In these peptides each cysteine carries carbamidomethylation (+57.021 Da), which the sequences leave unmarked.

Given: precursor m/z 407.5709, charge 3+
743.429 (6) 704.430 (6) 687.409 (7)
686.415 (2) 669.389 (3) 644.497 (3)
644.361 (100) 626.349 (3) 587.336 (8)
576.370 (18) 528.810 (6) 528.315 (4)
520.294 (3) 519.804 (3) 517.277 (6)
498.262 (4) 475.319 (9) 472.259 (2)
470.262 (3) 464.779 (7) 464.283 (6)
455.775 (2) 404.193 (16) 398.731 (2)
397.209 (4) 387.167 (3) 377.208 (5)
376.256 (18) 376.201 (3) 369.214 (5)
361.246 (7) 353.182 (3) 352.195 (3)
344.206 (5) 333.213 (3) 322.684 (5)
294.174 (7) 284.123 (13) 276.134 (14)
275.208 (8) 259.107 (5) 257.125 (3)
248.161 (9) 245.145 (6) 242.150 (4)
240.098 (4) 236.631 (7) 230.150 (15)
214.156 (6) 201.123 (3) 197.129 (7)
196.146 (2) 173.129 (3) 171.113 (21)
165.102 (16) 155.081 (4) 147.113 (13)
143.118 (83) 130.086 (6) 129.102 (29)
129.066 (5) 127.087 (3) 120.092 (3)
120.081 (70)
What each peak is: Imm-F = 120.081 | y1-H2O = 129.102 | y5 = 576.370 | y3 = 376.256 | b3 = 404.193 | b2 = 276.134 | y1 = 147.113 | y4 = 475.319 | y2 = 275.208 | y6-NH3 = 687.409 | y8-NH3++ = 464.779 | y6 = 704.430 | y8-H2O++ = 464.283 | y1-NH3 = 130.086 | y9-NH3++ = 528.810 | b4 = 517.277 | b2-NH3 = 259.107 | y6-NH3++ = 344.206 | y9-H2O++ = 528.315 | a3 = 376.201 | b3-NH3 = 387.167 | y6-H2O = 686.415
Putative IDs:
1. FQQIQTVTKK [confident, 99%]
Modified residues: none
Formula: C55H93N15O16
Mass error: -1.3 ppm
Backbone bonds with an ion: 8 of 9
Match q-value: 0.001
Cleavage: one end was not made by the enzyme
Stretches of unproven order: F1-Q2

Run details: The study's record names Homo sapiens and Mus musculus. Recorded for this sample: strain: C57BL/6; material: cerebellum; genotype: Sacs knockout; extract: whole tissue lysate (8 M urea); method: Orbitrap Exploris 480. For digestion, trypsin was used. Fragmentation used: HCD.